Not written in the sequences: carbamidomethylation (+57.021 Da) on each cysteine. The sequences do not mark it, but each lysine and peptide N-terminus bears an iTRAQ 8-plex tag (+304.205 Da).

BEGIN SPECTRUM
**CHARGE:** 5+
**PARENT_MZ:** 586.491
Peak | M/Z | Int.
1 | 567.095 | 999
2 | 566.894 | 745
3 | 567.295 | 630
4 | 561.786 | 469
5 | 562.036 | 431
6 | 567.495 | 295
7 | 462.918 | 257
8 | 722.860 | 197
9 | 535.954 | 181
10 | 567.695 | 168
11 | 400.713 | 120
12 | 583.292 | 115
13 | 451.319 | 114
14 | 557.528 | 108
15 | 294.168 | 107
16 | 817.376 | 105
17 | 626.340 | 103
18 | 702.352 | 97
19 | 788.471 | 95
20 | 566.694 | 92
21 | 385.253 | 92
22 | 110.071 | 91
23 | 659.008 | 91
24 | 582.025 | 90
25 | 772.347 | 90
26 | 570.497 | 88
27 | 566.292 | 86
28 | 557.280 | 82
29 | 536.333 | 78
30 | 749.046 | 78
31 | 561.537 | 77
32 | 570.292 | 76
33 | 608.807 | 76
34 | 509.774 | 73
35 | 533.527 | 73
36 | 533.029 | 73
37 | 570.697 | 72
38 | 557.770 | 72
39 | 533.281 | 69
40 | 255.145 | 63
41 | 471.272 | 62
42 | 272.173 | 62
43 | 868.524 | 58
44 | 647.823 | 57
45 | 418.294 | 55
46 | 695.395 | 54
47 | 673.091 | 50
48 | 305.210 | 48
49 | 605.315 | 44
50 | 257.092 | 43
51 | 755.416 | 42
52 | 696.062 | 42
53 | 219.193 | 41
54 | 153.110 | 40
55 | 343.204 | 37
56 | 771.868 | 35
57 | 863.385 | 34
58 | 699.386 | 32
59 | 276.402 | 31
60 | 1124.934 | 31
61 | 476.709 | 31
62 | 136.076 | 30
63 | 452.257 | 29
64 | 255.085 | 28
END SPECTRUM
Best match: VLDRDDS(ph)ELDKHDDPFAPR
Confidence: 0.98
Modified residues: phosphorylation on S7
Elemental formula: C109[13C]14H195N34[15N]2O44P
Intensity explained: 50%
Bond coverage: 9 of 18
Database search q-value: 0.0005
Species: Phaeodactylum tricornutum
Neutral mass: 2927.419 Da
Order not shown by the fragments: V1-D5, S7-D10, P15-F16, P18-R19
Fragment annotation: 567.10 is p-H3PO4^5 iso1, 566.89 is p-H3PO4^5, 567.30 is p-H3PO4^5 iso2, 567.50 is p-H3PO4^5 iso3, 462.92 is y9+++, 722.86 is b10-H3PO4++, 294.17 is y5++, 817.38 is y7+, 702.35 is y6+, 110.07 is imm. H, 659.01 is b11+++, 608.81 is b8-H3PO4++, 509.77 is b6++, 255.15 is y2-NH3+, 272.17 is y2+, 305.21 is tag ion, 343.20 is y3+, 771.87 is b10++, 452.26 is b5++

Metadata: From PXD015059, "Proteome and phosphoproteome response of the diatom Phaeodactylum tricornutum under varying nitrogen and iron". Source species: Phaeodactylum tricornutum. Trypsin digestion, iTRAQ 8-plex labelling, fractionation, IMAC phosphopeptide enrichment for phospho runs, LC-MS/MS on LTQ Orbitrap Velos or Velos Pro. Recorded for this sample: material: cells. Protein digestion was performed with trypsin. Source instrument: LTQ Orbitrap Velos.